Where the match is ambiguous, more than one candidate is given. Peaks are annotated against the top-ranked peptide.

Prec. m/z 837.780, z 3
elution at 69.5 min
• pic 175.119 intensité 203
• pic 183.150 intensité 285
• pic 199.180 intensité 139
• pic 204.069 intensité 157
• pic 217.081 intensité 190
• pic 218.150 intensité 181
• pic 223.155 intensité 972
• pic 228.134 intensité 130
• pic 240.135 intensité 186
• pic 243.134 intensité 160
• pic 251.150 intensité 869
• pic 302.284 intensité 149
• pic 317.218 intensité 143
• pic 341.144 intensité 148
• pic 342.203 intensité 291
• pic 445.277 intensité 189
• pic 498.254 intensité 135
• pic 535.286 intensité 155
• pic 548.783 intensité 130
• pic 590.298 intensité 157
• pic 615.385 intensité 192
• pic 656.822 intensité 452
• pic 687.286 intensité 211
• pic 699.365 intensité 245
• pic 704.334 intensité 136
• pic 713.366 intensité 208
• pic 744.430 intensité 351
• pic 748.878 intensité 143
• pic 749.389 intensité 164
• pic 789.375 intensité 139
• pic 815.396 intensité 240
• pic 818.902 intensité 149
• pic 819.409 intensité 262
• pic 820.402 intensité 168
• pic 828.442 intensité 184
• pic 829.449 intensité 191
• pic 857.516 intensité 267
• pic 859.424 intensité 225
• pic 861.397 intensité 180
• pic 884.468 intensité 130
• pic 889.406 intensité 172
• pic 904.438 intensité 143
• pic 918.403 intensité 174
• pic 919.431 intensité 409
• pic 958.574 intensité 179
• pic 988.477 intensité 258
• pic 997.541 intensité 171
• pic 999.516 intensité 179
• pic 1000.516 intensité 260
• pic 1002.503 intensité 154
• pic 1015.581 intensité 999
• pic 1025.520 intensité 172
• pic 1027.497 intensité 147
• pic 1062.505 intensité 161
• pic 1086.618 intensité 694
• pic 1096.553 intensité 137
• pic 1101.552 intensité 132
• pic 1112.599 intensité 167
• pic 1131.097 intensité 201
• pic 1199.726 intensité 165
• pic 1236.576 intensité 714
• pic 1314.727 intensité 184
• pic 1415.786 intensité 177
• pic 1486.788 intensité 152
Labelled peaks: y2 (218.150); y3 (317.218); y4 (445.277); y6 (615.385); y7 (744.430); y8 (857.516); y9 (958.574); y10 (1015.581); y11 (1086.618); y13 (1314.727); y14 (1415.786); y15 (1486.788); y21^2 (1131.097); b2 (251.150); b5 (687.286); b6 (815.396); b8 (1025.520); b9 (1096.553); b9^2 (548.783); b11^2 (656.822); b12^2 (713.366); b13^2 (748.878); b16^2 (884.468); b10-H2O^2 (590.298); b15-H2O^2 (818.902); b15-NH3^2 (819.409); a2 (223.155); internal TD (217.081); internal VQ (228.134); internal IE (243.134); internal PIATD (498.254)
Putative IDs:
1. HIFC(+57.02)EKPIATDLAGTIEAVQVAK, probability 0.99
Formula: C112H183N29O34S
Monoisotopic mass: 2510.3203 Da
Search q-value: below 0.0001
From protein: Oxidoreductase, NAD-binding, myo-inositol 2-dehydrogenase (Esi_0110_0059, D7FHR9)
Species: Ectocarpus siliculosus
Residues whose order the peaks leave open: H1-I2, F3-E5, P7-I8, A18-V19, A22-K23

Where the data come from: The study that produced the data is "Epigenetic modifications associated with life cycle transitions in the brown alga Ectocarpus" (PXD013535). The sample analysed here came from Ectocarpus siliculosus. Proteins were proteolysed with trypsin. Fragment spectra were generated by HCD and measured on Q Exactive HF-X.